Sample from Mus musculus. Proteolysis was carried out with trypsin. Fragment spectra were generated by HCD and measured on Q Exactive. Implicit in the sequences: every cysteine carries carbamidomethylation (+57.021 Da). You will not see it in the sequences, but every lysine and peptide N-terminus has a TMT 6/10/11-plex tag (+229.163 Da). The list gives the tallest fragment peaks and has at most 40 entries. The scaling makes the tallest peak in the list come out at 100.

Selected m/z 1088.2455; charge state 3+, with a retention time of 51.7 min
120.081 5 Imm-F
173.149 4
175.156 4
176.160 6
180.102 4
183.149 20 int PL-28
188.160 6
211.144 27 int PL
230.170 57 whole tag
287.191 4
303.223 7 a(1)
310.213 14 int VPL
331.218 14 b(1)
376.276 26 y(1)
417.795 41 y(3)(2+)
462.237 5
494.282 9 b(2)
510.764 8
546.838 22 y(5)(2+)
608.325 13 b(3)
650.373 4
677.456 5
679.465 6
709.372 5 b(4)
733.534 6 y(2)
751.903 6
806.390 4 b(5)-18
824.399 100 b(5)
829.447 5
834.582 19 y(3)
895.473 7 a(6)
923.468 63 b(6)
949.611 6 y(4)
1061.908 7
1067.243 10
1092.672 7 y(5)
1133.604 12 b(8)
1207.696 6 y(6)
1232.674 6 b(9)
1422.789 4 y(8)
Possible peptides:
- TYNTDVPLVLM[Oxidation]NSFNTDE[Methyl]DTKK	probable, 90%
Modified residues: oxidation on M11 and methylation on E18
Elemental formula: C135[13C]12H235N30[15N]3O47S
Calculated mass: 3261.7047 Da
Precursor mass error: +3.0 ppm
Backbone bonds with an ion: 15 of 21
Protein match: UTP--glucose-1-phosphate uridylyltransferase (Ugp2, Q91ZJ5)
Location: 152-173
Precursor neutral mass: 3261.715 Da
Residues the ladder does not order: P7-L8, L10-F14, N15-T16